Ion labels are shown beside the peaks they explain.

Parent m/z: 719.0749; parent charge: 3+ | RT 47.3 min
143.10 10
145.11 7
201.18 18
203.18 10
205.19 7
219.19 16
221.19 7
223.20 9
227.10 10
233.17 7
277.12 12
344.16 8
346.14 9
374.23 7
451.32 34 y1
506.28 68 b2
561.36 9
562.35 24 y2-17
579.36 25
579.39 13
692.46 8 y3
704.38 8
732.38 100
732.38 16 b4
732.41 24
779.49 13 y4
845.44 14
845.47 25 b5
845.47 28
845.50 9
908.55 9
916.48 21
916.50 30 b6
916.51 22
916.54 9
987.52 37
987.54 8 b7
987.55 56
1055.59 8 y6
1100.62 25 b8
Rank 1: [+304.2054]-SNPELAALFESIQK[+304.2054] [50%]; [+304.2054]-SNPELAAIFESIQK[+304.2054] [50%]
Mass alone cannot separate the I and L versions.
Observed mass: 2154.203 Da

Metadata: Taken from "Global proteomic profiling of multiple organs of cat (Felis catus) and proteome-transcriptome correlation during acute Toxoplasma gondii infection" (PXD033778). Organism: Felis catus. Sample details: time: 7 days post-infection. Digested with trypsin. MS used: TripleTOF 5600.